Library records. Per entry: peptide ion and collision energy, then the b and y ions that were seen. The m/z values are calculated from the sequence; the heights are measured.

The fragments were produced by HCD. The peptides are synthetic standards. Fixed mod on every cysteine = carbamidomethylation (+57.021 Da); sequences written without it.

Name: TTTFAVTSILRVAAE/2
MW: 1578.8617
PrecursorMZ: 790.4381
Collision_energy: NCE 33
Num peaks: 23
148.060 14 y1
203.103 13 b2
219.098 14 y2
290.135 2 y3
304.150 6 b3
389.203 2 y4
451.219 4 b4
522.256 10 b5
545.304 21 y5
596.340 4 b11^2
621.324 4 b6
658.388 27 y6
722.372 1 b7
771.472 17 y7
858.504 41 y8
959.552 100 y9
1058.620 60 y10
1129.658 43 y11
1191.673 7 b11
1276.726 18 y12
1290.742 3 b12
1361.779 6 b13
1377.774 11 y13

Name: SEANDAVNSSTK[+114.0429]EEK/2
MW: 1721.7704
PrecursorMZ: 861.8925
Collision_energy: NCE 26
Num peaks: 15
147.113 4 y1
217.082 19 b2
405.198 9 y3
517.189 15 b5
588.226 14 b6
647.336 5 y4
687.294 13 b7
718.337 14 y12^2
753.855 25 y13^2
835.416 19 y6
922.448 28 y7
1036.491 100 y8
1135.559 40 y9
1206.596 26 y10
1321.623 17 y11

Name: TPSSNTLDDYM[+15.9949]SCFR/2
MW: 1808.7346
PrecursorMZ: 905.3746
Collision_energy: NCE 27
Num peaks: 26
175.119 16 y1
199.108 41 b2
286.140 12 b3
322.187 11 y2
373.172 17 b4
482.218 9 y3
487.215 26 b5
569.250 34 y4
588.262 22 b6
662.271 3 y10^2
701.346 13 b7
716.285 26 y5
762.808 5 y12^2
806.324 9 y13^2
816.373 25 b8
854.851 73 y14^2
879.349 46 y6
931.400 18 b9
994.376 48 y7
1109.403 100 y8
1222.487 63 y9
1241.499 8 b11
1323.534 46 y10
1437.577 24 y11
1524.609 28 y12
1611.641 29 y13

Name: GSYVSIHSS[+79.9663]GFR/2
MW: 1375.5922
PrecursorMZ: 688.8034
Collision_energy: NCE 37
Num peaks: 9
145.061 10 b2
175.119 100 y1
308.124 60 b3
379.209 90 y3
385.653 45 y6^2
407.193 27 b4
494.225 16 b5
770.298 17 y6
970.414 35 y8

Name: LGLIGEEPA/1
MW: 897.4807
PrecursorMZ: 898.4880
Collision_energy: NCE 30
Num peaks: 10
171.113 12 b2
187.108 79 y2
284.197 100 b3
316.150 6 y3
397.281 14 b4
454.302 7 b5
502.214 4 y5
583.345 17 b6
615.298 6 y6
712.388 21 b7

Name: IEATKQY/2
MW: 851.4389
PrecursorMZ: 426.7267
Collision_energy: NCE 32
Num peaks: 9
182.081 24 y1
243.134 100 b2
310.140 43 y2
314.171 6 b3
438.235 56 y3
539.282 27 y4
610.320 57 y5
671.372 6 b6
739.362 45 y6

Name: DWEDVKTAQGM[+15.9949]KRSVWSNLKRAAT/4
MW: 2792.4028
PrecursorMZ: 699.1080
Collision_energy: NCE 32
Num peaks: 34
120.066 13 y1
191.103 1 y2
273.672 4 y5^2
302.114 100 b2
330.214 8 y6^2
387.235 5 y7^2
418.241 10 y4
430.751 5 y8^2
431.156 17 b3
506.295 3 y13^3
523.791 3 y9^2
546.183 25 b4
546.336 30 y5
574.314 5 y15^3
617.000 4 y16^3
640.679 9 y17^3
645.251 4 b5
659.420 12 y6
674.362 31 y18^3
717.060 40 y19^3
750.083 25 y20^3
758.939 4 y13^2
773.463 13 y7
788.425 29 y21^3
831.439 36 y22^3
832.457 21 y14^2
860.495 13 y8
860.967 10 y15^2
874.425 4 b15^2
924.997 6 y16^2
960.515 10 y17^2
1011.039 19 y18^2
1046.574 4 y9
1075.087 3 y19^2

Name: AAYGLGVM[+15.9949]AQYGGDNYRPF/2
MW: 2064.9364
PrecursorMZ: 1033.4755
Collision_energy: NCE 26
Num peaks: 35
263.139 43 y2
306.145 6 b3
363.166 51 b4
419.240 33 y3
476.250 26 b5
533.272 27 b6
582.303 14 y4
632.340 30 b7
696.346 32 y5
717.809 6 y12^2
779.376 24 b8
795.854 7 y14^2
811.373 10 y6
850.413 14 b9
852.396 17 y15^2
868.395 27 y7
880.907 29 y16^2
902.410 13 b17^2
925.416 100 y8
962.438 39 y17^2
978.471 18 b10
997.957 2 y18^2
1088.480 95 y9
1141.535 14 b11
1198.556 6 b12
1216.538 47 y10
1287.575 69 y11
1370.604 33 b14
1434.611 73 y12
1533.679 16 y13
1590.701 58 y14
1647.711 3 b16
1703.785 3 y15
1760.806 5 y16
1803.812 6 b17

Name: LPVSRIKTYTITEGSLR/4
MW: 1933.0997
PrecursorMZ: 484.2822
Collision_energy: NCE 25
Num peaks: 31
175.119 10 y1
188.121 2 y3^2
211.144 9 b2
216.632 3 y4^2
281.153 3 y5^2
288.203 7 y2
310.213 2 b3
331.677 39 y6^2
375.235 11 y3
387.233 6 b10^3
388.219 1 y7^2
424.927 5 b11^3
432.257 100 y4
448.290 2 b8^2
458.610 14 b12^3
501.624 4 b13^3
520.631 1 b14^3
529.821 3 b9^2
553.346 2 b5
561.299 61 y5
570.798 1 y10^2
575.328 6 y15^3
580.345 50 b10^2
587.337 2 b16^3
607.679 27 y16^3
636.887 29 b11^2
662.347 43 y6
666.430 2 b6
687.411 8 b12^2
775.431 1 y7
1159.683 1 b10

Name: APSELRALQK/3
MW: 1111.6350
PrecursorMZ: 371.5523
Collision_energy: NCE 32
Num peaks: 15
147.113 42 y1
169.097 11 b2
275.171 7 y2
327.682 11 b6^2
364.742 23 y6^2
388.255 3 y3
429.264 13 y7^2
459.293 5 y4
472.780 100 y8^2
521.306 19 y9^2
615.394 7 y5
654.357 9 b6
728.478 17 y6
857.520 9 y7
944.552 25 y8

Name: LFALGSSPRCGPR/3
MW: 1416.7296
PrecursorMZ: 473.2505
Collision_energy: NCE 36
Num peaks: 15
175.119 13 y1
261.160 22 b2
272.172 3 y2
329.193 5 y3
332.197 7 b3
371.693 6 y6^2
415.208 4 y7^2
458.725 3 y8^2
487.235 33 y9^2
489.224 6 y4
543.777 38 y10^2
579.296 100 y11^2
652.830 36 y12^2
742.378 1 y6
973.463 2 y9